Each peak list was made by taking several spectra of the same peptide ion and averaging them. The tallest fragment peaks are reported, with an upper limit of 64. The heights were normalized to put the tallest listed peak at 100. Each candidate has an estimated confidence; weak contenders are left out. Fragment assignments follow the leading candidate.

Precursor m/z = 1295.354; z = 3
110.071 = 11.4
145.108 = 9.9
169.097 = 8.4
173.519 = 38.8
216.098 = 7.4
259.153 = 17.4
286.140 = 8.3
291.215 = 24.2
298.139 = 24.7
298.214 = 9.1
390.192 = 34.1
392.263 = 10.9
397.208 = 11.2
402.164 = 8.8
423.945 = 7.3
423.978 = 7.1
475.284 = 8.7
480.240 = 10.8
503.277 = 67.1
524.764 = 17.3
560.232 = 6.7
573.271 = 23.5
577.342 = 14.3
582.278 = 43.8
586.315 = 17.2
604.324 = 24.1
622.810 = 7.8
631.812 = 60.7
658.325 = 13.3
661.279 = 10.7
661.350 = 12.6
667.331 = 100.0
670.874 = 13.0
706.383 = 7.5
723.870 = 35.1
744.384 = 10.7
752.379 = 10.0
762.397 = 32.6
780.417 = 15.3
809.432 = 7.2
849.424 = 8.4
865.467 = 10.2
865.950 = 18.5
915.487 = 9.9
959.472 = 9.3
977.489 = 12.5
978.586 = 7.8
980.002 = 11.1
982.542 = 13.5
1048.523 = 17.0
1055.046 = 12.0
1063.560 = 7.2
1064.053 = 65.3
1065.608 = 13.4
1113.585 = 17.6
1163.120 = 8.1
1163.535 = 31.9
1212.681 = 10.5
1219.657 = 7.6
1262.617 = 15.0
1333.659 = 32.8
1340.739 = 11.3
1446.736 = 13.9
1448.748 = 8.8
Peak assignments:
* 291.215 = y1 +K(+144.10)
* 392.263 = y2 +T
* 577.342 = y4 +GQ
* 706.383 = y5 +E
* 978.586 = y6 +K(+144.10)
* 1065.608 = y7 +S
* 1212.681 = y8 +F
* 1340.739 = y10 +GA
* 670.874 = y10^2
* 865.950 = y14^2
* 915.487 = y15^2 +V
* 980.002 = y16^2 +E
* 1064.053 = y18^2 +PA
* 1113.585 = y19^2 +V
* 1163.120 = y20^2 +V
* 1219.657 = y21^2 +L
* 259.153 = b1 +(+144.10)-N
* 390.192 = b2 +M
* 503.277 = b3 +I
* 604.324 = b4 +T
* 661.350 = b5 +G
* 762.397 = b6 +T
* 849.424 = b7 +S
* 977.489 = b8 +Q
* 1048.523 = b9 +A
* 1262.617 = b11 +DV
* 1333.659 = b12 +A
* 1446.736 = b13 +L
* 1055.046 = y18-H2O^2
* 586.315 = b4-H2O
* 744.384 = b6-H2O
* 959.472 = b8-H2O
* 475.284 = a3
* 169.097 = int PA
* 216.098 = int SQ
* 286.140 = int ADV
* 298.139 = int PAE
* 298.214 = int ALL
* 397.208 = int VPAE
* 402.164 = int SQAD
* 145.108 = intact tag
Peptide: (+144.10)-NMITGTSQADVALLVVPAEVGGFEGAFSK(+144.10)EGQTK(+144.10)
Reliability: 99%
Mods: an iTRAQ 4-plex tag on the N-terminus, an iTRAQ 4-plex tag on K29 and an iTRAQ 4-plex tag on K34
Formula: C163[13C]9H279N42[15N]3O54S
Explained intensity: 58%
Order not shown by the fragments: D10-V11, P17-A18, G21-E24, G25-A26, G31-Q32

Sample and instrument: Origin (species): Plasmodium falciparum. Spectra were acquired by HCD fragmentation.